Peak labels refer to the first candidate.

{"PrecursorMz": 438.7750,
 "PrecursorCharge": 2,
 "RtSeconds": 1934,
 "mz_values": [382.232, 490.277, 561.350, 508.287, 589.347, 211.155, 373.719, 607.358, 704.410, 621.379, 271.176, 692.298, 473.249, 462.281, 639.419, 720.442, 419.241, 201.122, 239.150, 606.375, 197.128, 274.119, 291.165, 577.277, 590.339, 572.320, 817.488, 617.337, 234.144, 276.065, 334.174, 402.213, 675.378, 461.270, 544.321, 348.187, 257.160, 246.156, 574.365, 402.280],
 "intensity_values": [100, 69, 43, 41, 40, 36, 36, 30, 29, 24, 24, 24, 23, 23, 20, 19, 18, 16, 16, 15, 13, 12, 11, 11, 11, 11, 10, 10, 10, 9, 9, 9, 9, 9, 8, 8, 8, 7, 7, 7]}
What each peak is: y(5) (621.379) | y(6) (720.442) | b(3) (419.241) | b(4) (490.277) | b(5) (589.347) | y(2)-NH3 (271.176) | b(2)-NH3 (239.150) | b(3)-NH3 (402.213) | b(4)-NH3 (473.249) | b(5)-NH3 (572.320) | a(4) (462.281) | a(5) (561.350) | int(VYA) (334.174)
Best candidate: RVYAVRL (prob. 0.90); alternatively RVYAVRI (prob. 0.05)
The I/L forms fit the peaks equally well.
Modifications: none | Calculated monoisotopic mass: 875.5341 Da | Precursor mass error: +1.5 ppm | Backbone bonds with an ion: 5 of 6 | Observed mass: 875.535 Da

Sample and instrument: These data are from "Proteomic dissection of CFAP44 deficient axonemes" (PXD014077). organism=Leishmania mexicana MHOM/GT/2001/U1103. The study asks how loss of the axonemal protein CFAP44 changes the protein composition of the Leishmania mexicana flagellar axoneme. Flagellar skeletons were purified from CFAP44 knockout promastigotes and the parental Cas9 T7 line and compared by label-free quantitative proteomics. Experimental condition: strain: MHOM/GT/2001/U1103 Cas9 T7; material: flagellar skeletons (axonemes) of promastigotes; genotype: parental (Cas9 T7); extract: detergent- and salt-insoluble flagellar skeleton fraction. The digesting enzyme was trypsin. Setup: Q Exactive, HCD.